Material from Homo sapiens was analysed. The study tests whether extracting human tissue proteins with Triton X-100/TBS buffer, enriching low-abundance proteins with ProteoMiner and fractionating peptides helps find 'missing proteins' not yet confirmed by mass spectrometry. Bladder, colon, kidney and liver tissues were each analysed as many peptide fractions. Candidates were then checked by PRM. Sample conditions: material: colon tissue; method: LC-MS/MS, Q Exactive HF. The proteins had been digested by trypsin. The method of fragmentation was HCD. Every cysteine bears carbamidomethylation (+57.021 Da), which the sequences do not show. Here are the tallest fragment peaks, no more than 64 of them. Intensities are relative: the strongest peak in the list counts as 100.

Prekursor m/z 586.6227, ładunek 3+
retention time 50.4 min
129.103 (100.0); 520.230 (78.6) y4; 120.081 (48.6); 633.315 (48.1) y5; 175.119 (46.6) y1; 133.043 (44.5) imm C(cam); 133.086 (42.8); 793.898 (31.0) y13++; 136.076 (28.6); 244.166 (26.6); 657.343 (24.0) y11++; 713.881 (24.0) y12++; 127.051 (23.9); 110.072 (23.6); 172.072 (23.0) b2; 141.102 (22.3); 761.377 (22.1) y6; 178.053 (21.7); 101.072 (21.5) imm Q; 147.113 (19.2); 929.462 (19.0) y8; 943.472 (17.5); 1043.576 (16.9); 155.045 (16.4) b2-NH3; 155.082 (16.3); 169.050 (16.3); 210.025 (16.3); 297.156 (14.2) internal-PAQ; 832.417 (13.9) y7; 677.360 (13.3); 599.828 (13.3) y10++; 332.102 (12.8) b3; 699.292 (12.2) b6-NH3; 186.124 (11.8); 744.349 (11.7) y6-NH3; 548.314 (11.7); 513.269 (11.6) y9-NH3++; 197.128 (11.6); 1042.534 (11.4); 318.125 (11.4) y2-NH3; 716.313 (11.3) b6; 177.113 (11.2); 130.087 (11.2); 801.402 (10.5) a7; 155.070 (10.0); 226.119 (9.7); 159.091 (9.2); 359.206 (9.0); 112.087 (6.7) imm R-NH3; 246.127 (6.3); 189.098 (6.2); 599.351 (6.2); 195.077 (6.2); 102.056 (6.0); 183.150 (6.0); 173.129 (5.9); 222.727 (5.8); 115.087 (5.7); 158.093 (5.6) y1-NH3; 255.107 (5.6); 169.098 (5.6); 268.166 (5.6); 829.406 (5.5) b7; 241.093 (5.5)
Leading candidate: GNCLDRLPAQLGQCR 0.99
PTMs: only the fixed ones; Formula: C70H120N26O23S2; Error: +0.1 ppm; Share of listed intensity explained: 46%; Backbone bonds with an ion: 11 of 14; Protein's organism: Homo sapiens; Neutral mass: 1756.846 Da